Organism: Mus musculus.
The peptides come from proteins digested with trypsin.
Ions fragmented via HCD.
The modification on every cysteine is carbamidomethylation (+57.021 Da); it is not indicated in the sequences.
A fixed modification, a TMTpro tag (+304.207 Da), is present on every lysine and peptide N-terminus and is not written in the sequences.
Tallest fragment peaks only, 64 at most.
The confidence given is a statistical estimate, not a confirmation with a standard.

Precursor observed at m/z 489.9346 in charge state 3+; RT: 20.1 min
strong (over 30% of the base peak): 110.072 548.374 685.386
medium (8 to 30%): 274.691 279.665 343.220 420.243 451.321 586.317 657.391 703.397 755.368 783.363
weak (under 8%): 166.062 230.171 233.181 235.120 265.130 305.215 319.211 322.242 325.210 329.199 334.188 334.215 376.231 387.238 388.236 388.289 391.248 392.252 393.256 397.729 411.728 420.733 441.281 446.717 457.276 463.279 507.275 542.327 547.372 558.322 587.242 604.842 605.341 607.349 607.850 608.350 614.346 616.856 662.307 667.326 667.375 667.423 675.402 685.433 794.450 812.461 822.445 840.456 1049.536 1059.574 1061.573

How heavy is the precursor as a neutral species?
1466.782 Da, i.e. (m/z − 1.00728) × 3.

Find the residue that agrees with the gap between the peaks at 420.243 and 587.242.
Taking the difference yields 166.999, in agreement with serine (S) with phosphorylation, residue mass 166.998.

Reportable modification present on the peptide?
Yes, namely phosphorylation on S2.

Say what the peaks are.
m/z 451.321: y1
m/z 548.374: y2
m/z 274.691: y2++
m/z 685.433: y3
m/z 343.220: y3++
m/z 441.281: y5++
m/z 420.243: b1
m/z 587.242: b2
m/z 783.363: b4
m/z 667.423: y3-H2O
m/z 586.317: b3-H3PO4
m/z 685.386: b4-H3PO4
m/z 822.445: b5-H3PO4
m/z 411.728: b5-H3PO4++
m/z 392.252: a1
m/z 755.368: a4
m/z 457.276: p-H3PO4+++
m/z 235.120: internal HP
m/z 334.188: internal PVH
m/z 110.072: immonium H
m/z 305.215: whole tag

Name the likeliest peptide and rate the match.
DS[Phospho]PVHPK - near certain, 99%

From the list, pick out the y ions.
y1, y2, y3 and y5.

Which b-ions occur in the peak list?
b1, b2 and b4.